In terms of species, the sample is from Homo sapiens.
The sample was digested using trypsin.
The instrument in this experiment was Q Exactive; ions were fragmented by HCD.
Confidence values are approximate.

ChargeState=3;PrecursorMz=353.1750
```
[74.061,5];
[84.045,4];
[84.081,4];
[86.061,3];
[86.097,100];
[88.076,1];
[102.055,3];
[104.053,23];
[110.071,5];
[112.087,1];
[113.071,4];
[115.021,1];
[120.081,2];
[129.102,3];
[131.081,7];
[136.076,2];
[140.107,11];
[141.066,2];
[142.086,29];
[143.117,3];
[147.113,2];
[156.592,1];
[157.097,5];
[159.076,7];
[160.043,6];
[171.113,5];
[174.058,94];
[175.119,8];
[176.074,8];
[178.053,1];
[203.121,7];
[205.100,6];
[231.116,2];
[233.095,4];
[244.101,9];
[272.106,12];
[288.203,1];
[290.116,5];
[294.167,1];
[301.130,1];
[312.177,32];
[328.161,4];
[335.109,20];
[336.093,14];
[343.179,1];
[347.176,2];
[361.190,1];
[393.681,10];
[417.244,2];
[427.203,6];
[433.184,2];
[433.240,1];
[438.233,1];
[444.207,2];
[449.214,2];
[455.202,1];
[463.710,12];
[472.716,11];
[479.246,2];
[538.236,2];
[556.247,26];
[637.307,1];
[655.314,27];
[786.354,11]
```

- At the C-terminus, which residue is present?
  Arginine, written R.

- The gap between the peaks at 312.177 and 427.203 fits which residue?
  Taking the difference yields 115.026, in agreement with aspartate (D), residue mass 115.027.

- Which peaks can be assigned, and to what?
  y1 = 175.119; y2 = 312.177; y2 2+ = 156.592; y3 = 427.203; y4 = 556.247; y5 = 655.314; y5 2+ = 328.161; y6 = 786.354; y6 2+ = 393.681; y7 2+ = 444.207; y8 2+ = 472.716; b2 = 171.113; y2-H2O = 294.167; y3-H2O 2+ = 205.100; y4-H2O = 538.236; y5-H2O = 637.307; y8-H2O 2+ = 463.710; a2 = 143.117; internal GT-CO = 131.081; internal GT-H2O = 141.066; internal GT = 159.076; internal MV-CO = 203.121; internal MV = 231.116; internal TM = 233.095; internal GTM-H2O = 272.106; internal GTM = 290.116; T immonium = 74.061; E-H2O immonium = 84.045; L/I immonium = 86.097; E immonium = 102.055; M immonium = 104.053; H immonium = 110.071; R-NH3 immonium = 112.087

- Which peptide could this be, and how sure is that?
  * IGTMVEDHR	high

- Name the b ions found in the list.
  b2.